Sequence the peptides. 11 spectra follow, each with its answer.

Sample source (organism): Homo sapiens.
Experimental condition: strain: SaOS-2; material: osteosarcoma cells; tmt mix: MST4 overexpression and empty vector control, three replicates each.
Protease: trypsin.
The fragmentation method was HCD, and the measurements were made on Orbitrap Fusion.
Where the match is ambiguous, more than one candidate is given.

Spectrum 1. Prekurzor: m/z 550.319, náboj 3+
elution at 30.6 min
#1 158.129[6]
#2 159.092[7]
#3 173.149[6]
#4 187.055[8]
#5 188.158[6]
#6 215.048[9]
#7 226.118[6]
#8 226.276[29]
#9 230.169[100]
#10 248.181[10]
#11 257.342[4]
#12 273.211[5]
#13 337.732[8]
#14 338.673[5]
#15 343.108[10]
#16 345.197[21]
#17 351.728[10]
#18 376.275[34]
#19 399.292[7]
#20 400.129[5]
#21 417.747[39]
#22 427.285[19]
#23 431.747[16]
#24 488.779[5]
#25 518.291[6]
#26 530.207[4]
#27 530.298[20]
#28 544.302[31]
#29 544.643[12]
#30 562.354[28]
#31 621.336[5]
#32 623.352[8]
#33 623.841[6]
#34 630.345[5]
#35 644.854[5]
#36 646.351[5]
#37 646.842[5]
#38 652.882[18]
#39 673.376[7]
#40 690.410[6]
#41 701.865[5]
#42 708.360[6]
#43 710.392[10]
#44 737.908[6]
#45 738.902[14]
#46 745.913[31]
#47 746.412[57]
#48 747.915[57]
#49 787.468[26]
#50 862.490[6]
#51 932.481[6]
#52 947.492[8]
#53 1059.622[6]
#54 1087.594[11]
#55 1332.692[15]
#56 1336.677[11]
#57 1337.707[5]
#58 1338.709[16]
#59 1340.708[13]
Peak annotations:
- y1 +K(+229.16), 376.275
- y2 +W, 562.354
- y3 +Q, 690.410
- y4 +P, 787.468
- y5 +C(+57.02), 947.492
- y6^2 +K(+229.16), 652.882
- b1 +(+229.16)-D, 345.197
- b2^2 +K(+229.16), 351.728
- b3 +C(+57.02), 862.490
- b3^2, 431.747
- b5 +PQ, 1087.594
- b5^2, 544.302
- y3-17, 673.376
- precursor-17^3, 544.643
- W immonium, 159.092
- whole tag, 230.169
Candidates:
1. (+229.16)-DK(+229.16)C(+57.02)PQWK(+229.16) [99%]
Modifications: a TMT 6/10/11-plex tag on the N-terminus, a TMT 6/10/11-plex tag on K2, carbamidomethylation on C3 and a TMT 6/10/11-plex tag on K7
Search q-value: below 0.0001
Residues the ladder does not order: none

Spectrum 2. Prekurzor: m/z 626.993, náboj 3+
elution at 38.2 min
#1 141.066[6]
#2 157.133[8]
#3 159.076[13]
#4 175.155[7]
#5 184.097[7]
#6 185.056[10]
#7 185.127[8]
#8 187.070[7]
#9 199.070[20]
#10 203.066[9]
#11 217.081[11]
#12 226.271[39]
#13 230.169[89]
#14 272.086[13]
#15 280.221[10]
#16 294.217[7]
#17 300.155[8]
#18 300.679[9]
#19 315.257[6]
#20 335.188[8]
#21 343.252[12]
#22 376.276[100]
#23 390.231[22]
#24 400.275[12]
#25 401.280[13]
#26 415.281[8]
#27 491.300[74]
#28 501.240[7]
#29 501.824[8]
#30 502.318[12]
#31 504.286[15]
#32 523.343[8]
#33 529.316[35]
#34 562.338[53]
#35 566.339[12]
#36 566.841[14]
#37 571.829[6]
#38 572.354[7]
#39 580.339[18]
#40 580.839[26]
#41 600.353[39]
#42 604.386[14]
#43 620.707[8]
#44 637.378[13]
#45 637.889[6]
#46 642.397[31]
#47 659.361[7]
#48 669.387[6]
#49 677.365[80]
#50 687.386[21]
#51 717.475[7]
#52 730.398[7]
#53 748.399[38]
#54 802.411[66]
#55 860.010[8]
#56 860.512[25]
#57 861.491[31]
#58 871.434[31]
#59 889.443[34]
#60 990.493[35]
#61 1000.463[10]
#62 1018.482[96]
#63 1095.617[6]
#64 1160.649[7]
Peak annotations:
- y1 +K(+229.16), 376.276
- y2 +D, 491.300
- y3 +A, 562.338
- y4 +D, 677.365
- y5 +A, 748.399
- y6 +L, 861.491
- b1 +(+229.16)-L, 343.252
- b2 +G, 400.275
- b3 +E, 529.316
- b4 +A, 600.353
- b5 +S, 687.386
- b6 +D, 802.411
- b7 +S, 889.443
- b8 +E, 1018.482
- b7-18, 871.434
- a1, 315.257
- a4, 572.354
- a8, 990.493
- internal AS-18, 141.066
- internal LA-28, 157.133
- internal AS, 159.076
- internal SD-18, 185.056
- internal LA, 185.127
- internal GE, 187.070
- internal SE-18, 199.070
- internal SD, 203.066
- internal SE, 217.081
- internal LAD, 300.155
- whole tag, 230.169
Candidates:
1. (+229.16)-LGEASDSELADADK(+229.16) [99%]
Modifications: a TMT 6/10/11-plex tag on the N-terminus and a TMT 6/10/11-plex tag on K14
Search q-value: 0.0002
Residues the ladder does not order: none

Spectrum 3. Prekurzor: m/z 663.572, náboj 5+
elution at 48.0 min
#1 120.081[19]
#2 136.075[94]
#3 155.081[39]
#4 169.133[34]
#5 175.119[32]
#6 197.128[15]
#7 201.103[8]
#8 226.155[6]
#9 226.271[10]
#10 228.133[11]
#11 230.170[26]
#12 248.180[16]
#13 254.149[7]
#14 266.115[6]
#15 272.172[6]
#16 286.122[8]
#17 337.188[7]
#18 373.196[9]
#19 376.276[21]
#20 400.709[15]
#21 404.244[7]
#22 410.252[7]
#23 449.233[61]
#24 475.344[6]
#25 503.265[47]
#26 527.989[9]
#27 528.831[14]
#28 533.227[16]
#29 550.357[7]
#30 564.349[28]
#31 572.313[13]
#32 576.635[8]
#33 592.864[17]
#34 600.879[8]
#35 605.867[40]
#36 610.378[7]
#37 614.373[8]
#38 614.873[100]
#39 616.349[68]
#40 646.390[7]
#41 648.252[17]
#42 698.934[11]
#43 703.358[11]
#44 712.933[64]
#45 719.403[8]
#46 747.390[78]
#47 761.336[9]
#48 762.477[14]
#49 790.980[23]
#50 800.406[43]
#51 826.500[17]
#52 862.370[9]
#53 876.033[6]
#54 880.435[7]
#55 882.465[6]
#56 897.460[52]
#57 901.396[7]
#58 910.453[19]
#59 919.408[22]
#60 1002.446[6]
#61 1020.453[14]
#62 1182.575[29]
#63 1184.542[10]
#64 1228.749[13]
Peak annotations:
- y1 +R, 175.119
- y2 +P, 272.172
- y5 +TQA, 572.313
- y6 +M, 703.358
- y7 +P, 800.406
- y7^2, 400.709
- y8 +P, 897.460
- y8^2, 449.233
- y11 +PGM, 1182.575
- b7^2, 528.831
- b8^2 +A, 564.349
- b9 +T, 1228.749
- b9^2, 614.873
- b11^2 +PV, 712.933
- b13^2 +VG, 790.980
- b14^2 +A, 826.500
- b15^2 +V, 876.033
- y8-17, 880.435
- b9-18^2, 605.867
- internal GP, 155.081
- internal PV-28, 169.133
- internal PV, 197.128
- internal VQ, 228.133
- internal GPV, 254.149
- internal PGM, 286.122
- whole tag, 230.170
Candidates:
1. (+229.16)-K(+229.16)AVQGGGATPVVGAVQGPVPGMPPMTQAPR [99%]
Modifications: a TMT 6/10/11-plex tag on the N-terminus and a TMT 6/10/11-plex tag on K1
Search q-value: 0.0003
Residues the ladder does not order: K1-G7, P10-V11, V12-G13, Q16-V19, P20-M22, T26-A28

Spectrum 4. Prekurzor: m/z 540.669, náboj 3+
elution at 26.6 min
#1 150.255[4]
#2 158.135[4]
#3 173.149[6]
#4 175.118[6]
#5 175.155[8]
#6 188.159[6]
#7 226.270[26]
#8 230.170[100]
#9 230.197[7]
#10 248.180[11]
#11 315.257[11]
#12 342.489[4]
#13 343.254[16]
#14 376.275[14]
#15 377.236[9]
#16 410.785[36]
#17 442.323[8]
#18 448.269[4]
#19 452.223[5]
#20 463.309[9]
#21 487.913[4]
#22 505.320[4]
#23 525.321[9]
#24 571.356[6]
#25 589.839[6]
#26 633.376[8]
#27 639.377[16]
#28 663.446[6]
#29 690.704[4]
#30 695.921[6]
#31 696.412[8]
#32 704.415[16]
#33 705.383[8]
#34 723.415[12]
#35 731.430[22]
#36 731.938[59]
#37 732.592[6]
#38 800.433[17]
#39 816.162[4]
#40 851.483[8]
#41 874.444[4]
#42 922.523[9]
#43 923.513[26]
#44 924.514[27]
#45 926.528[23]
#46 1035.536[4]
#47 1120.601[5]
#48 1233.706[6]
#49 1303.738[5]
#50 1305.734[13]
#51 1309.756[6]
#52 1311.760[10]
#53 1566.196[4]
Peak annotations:
- y1 +K(+229.16), 376.275
- y2 +S, 463.309
- y3^2 +K(+229.16), 410.785
- y5^2 +ND, 525.321
- y6^2 +E, 589.839
- y7^2 +V, 639.377
- b1 +(+229.16)-I, 343.254
- b2 +V, 442.323
- b5 +END, 800.433
- a1, 315.257
- whole tag, 230.170
Candidates:
1. (+229.16)-IVENDK(+229.16)SK(+229.16) [99%]
Modifications: a TMT 6/10/11-plex tag on the N-terminus, a TMT 6/10/11-plex tag on K6 and a TMT 6/10/11-plex tag on K8
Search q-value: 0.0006
Residues the ladder does not order: N4-D5

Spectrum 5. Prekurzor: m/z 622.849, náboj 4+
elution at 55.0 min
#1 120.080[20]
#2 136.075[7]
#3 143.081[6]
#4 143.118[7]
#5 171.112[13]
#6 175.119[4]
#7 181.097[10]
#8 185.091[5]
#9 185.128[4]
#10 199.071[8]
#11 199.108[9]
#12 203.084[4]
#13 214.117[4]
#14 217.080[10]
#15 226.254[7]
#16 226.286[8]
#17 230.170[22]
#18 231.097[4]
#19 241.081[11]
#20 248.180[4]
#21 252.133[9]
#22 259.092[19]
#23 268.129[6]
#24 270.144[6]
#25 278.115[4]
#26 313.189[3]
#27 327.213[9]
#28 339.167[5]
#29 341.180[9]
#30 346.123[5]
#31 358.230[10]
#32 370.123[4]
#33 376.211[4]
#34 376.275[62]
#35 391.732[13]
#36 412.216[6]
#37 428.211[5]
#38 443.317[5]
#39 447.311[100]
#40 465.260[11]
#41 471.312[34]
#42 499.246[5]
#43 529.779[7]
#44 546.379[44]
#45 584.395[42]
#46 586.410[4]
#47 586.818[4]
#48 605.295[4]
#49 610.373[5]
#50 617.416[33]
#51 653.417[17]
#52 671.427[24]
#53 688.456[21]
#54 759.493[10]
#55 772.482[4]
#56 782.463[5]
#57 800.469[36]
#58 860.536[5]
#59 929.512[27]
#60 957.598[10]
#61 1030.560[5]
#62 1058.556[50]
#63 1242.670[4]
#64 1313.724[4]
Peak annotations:
- y1 +K(+229.16), 376.275
- y2 +A, 447.311
- y3 +V, 546.379
- y4 +A, 617.416
- y5 +A, 688.456
- y6 +A, 759.493
- y7 +T, 860.536
- y8 +P, 957.598
- b2 +(+229.16)-GA, 358.230
- b3 +I, 471.312
- b4 +L, 584.395
- b5 +S, 671.427
- b6 +E, 800.469
- b7 +E, 929.512
- b8 +E, 1058.556
- b10 +LA, 1242.670
- b5-18, 653.417
- b6-18, 782.463
- a3, 443.317
- a8, 1030.560
- internal AA, 143.081
- internal AV-28, 143.118
- internal AV, 171.112
- internal PT-18, 181.097
- internal SP, 185.091
- internal AI, 185.128
- internal SE-18, 199.071
- internal PT, 199.108
- internal AM, 203.084
- internal AAA, 214.117
- internal SE, 217.080
- internal EE-28, 231.097
- internal EE-18, 241.081
- internal PTA-18, 252.133
- internal EE, 259.092
- internal PTA, 270.144
- internal AAAV, 313.189
- internal PTAA, 341.180
- internal SEE, 346.123
- internal PTAAA, 412.216
- whole tag, 230.170
Candidates:
1. (+229.16)-GAILSEEELAAMSPTAAAVAK(+229.16) [99%]
Modifications: a TMT 6/10/11-plex tag on the N-terminus and a TMT 6/10/11-plex tag on K21
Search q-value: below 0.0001
Residues the ladder does not order: G1-A2, L9-A10, A11-S13

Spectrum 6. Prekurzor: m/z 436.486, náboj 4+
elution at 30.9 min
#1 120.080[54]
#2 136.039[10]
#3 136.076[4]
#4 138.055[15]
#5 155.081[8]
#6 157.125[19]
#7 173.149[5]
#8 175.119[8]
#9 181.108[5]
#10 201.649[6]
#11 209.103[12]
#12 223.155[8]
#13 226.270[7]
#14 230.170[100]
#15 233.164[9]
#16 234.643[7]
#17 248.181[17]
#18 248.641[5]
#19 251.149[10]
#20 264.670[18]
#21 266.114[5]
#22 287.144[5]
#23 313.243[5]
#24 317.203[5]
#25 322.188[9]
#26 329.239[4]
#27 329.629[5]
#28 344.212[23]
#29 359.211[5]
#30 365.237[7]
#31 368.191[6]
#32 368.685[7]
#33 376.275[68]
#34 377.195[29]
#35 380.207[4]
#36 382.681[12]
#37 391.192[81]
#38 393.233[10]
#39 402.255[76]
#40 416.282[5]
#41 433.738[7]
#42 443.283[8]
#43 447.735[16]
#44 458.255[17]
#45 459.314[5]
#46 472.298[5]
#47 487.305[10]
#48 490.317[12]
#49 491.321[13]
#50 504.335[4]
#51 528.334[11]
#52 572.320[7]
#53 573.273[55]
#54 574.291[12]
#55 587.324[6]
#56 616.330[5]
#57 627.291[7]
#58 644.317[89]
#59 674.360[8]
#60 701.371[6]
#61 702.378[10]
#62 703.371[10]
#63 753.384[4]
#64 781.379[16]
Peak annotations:
- y1 +K(+229.16), 376.275
- y2 +N, 490.317
- b1 +(+229.16)-Y, 393.233
- b4 +IC(+57.02)D, 781.379
- a1, 365.237
- a4, 753.384
- Y immonium, 136.076
- whole tag, 230.170
Candidates:
1. (+229.16)-YIC(+57.02)DLMVENK(+229.16) [90%]
Modifications: a TMT 6/10/11-plex tag on the N-terminus, carbamidomethylation on C3 and a TMT 6/10/11-plex tag on K10
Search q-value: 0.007
Residues the ladder does not order: I2-D4, L5-E8

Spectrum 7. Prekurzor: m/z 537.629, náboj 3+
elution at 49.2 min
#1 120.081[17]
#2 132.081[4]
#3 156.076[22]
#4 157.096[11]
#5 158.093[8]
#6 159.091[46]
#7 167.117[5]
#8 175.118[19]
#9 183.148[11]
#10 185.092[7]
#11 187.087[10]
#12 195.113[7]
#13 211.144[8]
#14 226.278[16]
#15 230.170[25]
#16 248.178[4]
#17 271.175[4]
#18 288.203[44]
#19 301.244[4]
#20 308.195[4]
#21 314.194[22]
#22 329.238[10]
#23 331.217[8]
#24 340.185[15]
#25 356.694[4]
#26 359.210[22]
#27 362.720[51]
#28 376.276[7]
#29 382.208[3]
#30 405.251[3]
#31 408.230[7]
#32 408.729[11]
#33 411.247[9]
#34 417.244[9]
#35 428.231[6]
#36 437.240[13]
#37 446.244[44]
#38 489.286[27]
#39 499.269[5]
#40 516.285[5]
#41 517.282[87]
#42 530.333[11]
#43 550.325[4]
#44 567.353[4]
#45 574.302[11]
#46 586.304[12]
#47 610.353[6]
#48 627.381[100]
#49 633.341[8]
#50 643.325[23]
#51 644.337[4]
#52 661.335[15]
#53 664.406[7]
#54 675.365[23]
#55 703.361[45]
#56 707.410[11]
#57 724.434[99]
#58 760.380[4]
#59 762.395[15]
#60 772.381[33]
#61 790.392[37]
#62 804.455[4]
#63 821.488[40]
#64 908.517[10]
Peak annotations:
- y1 +R, 175.118
- y2 +I, 288.203
- y3 +E, 417.244
- y4 +I, 530.333
- y5 +P, 627.381
- y5^2, 314.194
- y6 +P, 724.434
- y6^2, 362.720
- y7 +P, 821.488
- y7^2, 411.247
- y8 +S, 908.517
- b1 +(+229.16)-E, 359.210
- b2 +S, 446.244
- b3 +A, 517.282
- b4 +W, 703.361
- b5 +S, 790.392
- y1-17, 158.093
- y2-17, 271.175
- y5-17, 610.353
- y6-17, 707.410
- y7-17, 804.455
- b2-18, 428.231
- b3-18, 499.269
- b5-18, 772.381
- a1, 331.217
- a3, 489.286
- a4, 675.365
- a5, 762.395
- internal SP-28, 157.096
- internal PP-28, 167.117
- internal PI-28, 183.148
- internal SP, 185.092
- internal PP, 195.113
- internal PI, 211.144
- internal PPI, 308.195
- internal PIE, 340.185
- internal PPPI, 405.251
- internal PPIE, 437.240
- internal PPIEI, 550.325
- W immonium, 159.091
- whole tag, 230.170
Candidates:
1. (+229.16)-ESAWSPPPIEIR [99%]
Modifications: a TMT 6/10/11-plex tag on the N-terminus
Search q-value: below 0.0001
Residues the ladder does not order: none

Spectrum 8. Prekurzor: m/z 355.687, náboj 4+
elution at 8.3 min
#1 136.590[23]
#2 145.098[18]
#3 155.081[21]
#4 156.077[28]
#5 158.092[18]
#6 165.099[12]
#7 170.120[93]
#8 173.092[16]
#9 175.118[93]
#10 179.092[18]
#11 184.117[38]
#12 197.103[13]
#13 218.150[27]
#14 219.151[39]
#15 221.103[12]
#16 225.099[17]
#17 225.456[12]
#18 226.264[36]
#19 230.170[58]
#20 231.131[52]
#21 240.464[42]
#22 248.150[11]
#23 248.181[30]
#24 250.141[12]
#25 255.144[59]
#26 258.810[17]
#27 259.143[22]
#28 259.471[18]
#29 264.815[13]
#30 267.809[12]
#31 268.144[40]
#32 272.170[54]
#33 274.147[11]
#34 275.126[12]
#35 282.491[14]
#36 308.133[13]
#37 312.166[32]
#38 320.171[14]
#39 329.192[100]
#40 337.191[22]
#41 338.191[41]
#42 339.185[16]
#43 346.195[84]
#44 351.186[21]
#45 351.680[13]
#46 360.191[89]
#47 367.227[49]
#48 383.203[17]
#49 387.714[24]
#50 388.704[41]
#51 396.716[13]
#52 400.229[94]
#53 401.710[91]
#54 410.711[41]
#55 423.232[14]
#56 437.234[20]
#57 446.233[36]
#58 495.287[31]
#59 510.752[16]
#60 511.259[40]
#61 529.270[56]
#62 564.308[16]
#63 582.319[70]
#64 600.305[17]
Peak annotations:
- y1 +R, 175.118
- y2 +P, 272.170
- y2^2, 136.590
- y3 +G, 329.192
- y3^2, 165.099
- y4 +A, 400.229
- y5 +E, 529.270
- y6 +A, 600.305
- y7^2 +T, 351.186
- b1 +(+229.16)-H, 367.227
- b1^2, 184.117
- b2 +Q, 495.287
- b2^2, 248.150
- b3 +S, 582.319
- b4^2 +H, 360.191
- b4^3, 240.464
- b5^2 +T, 410.711
- b5^3, 274.147
- b6^2 +A, 446.233
- b7^2 +E, 510.752
- y1-17, 158.092
- y2-17, 255.144
- y3-17, 312.166
- y4-17, 383.203
- y5-18, 511.259
- b3-18, 564.308
- b4-17^2, 351.680
- b5-18^2, 401.710
- b6-18^2, 437.234
- internal TA-28, 145.098
- internal GP, 155.081
- internal TA, 173.092
- internal SH-28, 197.103
- internal SH, 225.099
- whole tag, 230.170
Candidates:
1. (+229.16)-HQSHTAEAGPR [99%]
Modifications: a TMT 6/10/11-plex tag on the N-terminus
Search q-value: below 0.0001
Residues the ladder does not order: none

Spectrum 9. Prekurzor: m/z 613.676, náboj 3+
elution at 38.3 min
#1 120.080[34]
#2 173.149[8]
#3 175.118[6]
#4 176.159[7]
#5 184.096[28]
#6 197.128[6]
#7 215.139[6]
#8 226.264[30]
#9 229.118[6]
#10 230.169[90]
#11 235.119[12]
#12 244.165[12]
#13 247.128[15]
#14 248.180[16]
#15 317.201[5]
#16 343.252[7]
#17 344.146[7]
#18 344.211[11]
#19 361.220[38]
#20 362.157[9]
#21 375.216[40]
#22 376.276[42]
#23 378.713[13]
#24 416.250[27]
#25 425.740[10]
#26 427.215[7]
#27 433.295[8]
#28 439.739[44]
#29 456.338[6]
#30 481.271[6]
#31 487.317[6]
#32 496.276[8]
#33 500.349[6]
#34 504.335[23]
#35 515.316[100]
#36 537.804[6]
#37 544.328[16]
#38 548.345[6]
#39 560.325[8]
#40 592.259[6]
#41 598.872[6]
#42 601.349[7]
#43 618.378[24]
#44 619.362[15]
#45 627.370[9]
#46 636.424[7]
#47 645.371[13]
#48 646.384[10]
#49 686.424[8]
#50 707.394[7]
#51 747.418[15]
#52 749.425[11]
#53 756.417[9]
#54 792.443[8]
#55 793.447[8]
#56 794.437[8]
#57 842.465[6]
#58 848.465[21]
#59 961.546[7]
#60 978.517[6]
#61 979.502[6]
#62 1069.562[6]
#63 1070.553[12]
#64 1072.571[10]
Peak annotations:
- y1 +K(+229.16), 376.276
- y2 +Q, 504.335
- y3 +N, 618.378
- y4 +E, 747.418
- y5 +T, 848.465
- y6 +L, 961.546
- y6^2, 481.271
- b1 +(+229.16)-W, 416.250
- b2 +V, 515.316
- b4 +PH, 749.425
- b4^2, 375.216
- b5^2 +E, 439.739
- b6^2 +L, 496.276
- y3-17, 601.349
- y7-18, 1072.571
- b7-18^2, 537.804
- a2, 487.317
- internal VP, 197.128
- internal LT, 215.139
- internal PH, 235.119
- whole tag, 230.169
Candidates:
1. (+229.16)-WVPHELTENQK(+229.16) [99%]
Modifications: a TMT 6/10/11-plex tag on the N-terminus and a TMT 6/10/11-plex tag on K11
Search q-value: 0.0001
Residues the ladder does not order: P3-H4

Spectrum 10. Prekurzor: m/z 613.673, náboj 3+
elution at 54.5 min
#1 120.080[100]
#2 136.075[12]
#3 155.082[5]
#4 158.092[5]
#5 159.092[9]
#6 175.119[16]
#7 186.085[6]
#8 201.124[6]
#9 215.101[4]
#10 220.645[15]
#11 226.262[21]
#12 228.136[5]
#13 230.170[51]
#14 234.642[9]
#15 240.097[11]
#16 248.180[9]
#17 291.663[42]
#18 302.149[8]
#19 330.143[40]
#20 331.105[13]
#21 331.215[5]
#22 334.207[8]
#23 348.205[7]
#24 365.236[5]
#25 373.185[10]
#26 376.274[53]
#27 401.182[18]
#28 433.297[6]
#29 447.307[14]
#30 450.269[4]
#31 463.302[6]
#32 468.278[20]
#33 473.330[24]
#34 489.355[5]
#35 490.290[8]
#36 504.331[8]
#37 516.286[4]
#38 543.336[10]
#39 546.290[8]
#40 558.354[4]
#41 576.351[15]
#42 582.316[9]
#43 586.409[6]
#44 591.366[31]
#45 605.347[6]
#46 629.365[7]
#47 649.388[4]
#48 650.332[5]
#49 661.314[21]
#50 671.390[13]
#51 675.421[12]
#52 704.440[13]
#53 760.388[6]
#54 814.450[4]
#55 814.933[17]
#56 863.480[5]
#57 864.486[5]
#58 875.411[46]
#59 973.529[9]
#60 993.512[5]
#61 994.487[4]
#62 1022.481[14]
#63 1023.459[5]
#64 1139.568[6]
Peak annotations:
- y1 +K(+229.16), 376.274
- y2 +Q, 504.331
- y3 +S, 591.366
- y4 +I, 704.440
- b3 +(+229.16)-C(+57.02)GV, 546.290
- b4 +D, 661.314
- b5 +V, 760.388
- b6 +D, 875.411
- b7 +F, 1022.481
- a7, 994.487
- F immonium, 120.080
- whole tag, 230.170
Candidates:
1. (+229.16)-C(+57.02)GVDVDFLISQK(+229.16) [99%]
Modifications: a TMT 6/10/11-plex tag on the N-terminus, carbamidomethylation on C1 and a TMT 6/10/11-plex tag on K12
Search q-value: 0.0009
Residues the ladder does not order: C1-V3

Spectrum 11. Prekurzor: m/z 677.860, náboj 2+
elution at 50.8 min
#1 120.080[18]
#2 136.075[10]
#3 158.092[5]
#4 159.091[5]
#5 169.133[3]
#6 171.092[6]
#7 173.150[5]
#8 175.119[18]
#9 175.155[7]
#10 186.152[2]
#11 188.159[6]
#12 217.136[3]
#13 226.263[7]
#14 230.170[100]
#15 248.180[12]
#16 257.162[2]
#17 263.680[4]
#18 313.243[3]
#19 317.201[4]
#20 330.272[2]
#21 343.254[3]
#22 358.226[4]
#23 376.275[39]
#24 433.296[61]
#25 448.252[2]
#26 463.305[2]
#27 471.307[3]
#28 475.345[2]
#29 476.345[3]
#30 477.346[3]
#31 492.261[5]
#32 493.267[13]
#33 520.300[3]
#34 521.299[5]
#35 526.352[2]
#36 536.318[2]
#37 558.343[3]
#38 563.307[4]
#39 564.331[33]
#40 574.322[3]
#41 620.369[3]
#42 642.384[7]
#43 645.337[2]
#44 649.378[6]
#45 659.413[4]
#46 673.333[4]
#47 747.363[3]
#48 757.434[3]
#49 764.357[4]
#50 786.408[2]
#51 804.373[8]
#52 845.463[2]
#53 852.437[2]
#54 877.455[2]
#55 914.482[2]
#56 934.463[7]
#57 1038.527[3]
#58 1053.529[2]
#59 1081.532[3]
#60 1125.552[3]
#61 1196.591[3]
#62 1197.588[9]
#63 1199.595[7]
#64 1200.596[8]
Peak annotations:
- y1 +R, 175.119
- y7, 852.437
- y8 +W, 1038.527
- b1 +(+229.16)-S, 317.201
- b4 +WC(+57.02)T, 764.357
- b6 +LG, 934.463
- b7 +F, 1081.532
- y1-17, 158.092
- y2-17, 257.162
- F immonium, 120.080
- W immonium, 159.091
- whole tag, 230.170
Candidates:
1. (+229.16)-SWC(+57.02)TLGFVR [90%]
Modifications: a TMT 6/10/11-plex tag on the N-terminus and carbamidomethylation on C3
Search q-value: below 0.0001
Residues the ladder does not order: C3-T4, L5-G6